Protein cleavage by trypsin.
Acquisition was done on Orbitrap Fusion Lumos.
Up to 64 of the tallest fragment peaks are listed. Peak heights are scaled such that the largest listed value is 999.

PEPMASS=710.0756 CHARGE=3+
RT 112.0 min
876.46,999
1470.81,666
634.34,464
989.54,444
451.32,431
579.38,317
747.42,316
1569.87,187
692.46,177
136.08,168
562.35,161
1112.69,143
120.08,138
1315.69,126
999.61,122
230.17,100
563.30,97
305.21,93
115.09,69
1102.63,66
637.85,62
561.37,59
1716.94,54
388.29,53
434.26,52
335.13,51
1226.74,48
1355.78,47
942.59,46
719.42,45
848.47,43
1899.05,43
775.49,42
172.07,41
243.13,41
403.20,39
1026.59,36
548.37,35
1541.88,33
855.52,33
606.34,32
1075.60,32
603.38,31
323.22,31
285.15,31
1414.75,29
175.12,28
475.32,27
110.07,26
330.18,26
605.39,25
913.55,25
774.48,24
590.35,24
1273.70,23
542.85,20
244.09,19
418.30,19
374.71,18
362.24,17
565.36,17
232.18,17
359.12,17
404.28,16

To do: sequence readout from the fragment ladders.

The neutral mass calculated from the precursor m/z 710.0756 and charge 3+ is 2127.205 Da.

y ions in order from the C-terminus, measured from water plus a proton (19.018):
y1 451.32: +432.30 = K(+304.21)
y2 579.38: +128.06 = Q
y3 692.46: +113.08 = L/I
y4 855.52: +163.06 = Y
y6 1026.59: +171.07 = a gap (could be G + N, in either order)
MH+ exceeds the last y ion by 1101.62, corresponding to a gap, left open

b-ion ladder, read starting at the N-terminus, from a single proton (1.007):
b1 434.26: +433.25 = E with the terminal +304.21
b2 563.30: +129.04 = E
b3 634.34: +71.04 = A
b4 747.42: +113.08 = L/I
b5 876.46: +129.04 = E
b6 989.54: +113.08 = L/I
b7 1102.63: +113.09 = L/I
b9 1273.70: +171.07 = a gap (could be G + N, in either order)

These steps get as far as (+304.21)-EEALELL<171.07>YLQK(+304.21), leaving the gaps open. L = Leu or Ile.

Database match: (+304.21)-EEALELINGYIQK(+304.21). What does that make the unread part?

- NG: calculated 171.064, observed 171.07
The whole peptide comes to 2127.207 Da, against 2127.205 measured.

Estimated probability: 99%
Peak annotations:
m/z 876.46: b5
m/z 634.34: b3
m/z 989.54: b6
m/z 451.32: y1
m/z 579.38: y2
m/z 747.42: b4
m/z 692.46: y3
m/z 136.08: immonium Y
m/z 562.35: y2-NH3
m/z 563.30: b2
m/z 305.21: tag ion
m/z 1102.63: b7
m/z 561.37: y2-H2O
m/z 434.26: b1
m/z 335.13: internal-NGY
m/z 719.42: a4
m/z 848.47: a5
m/z 172.07: internal-NG
m/z 243.13: internal-LE
m/z 1026.59: y6
m/z 855.52: y4
m/z 606.34: a3
m/z 285.15: internal-ING
m/z 1273.70: b9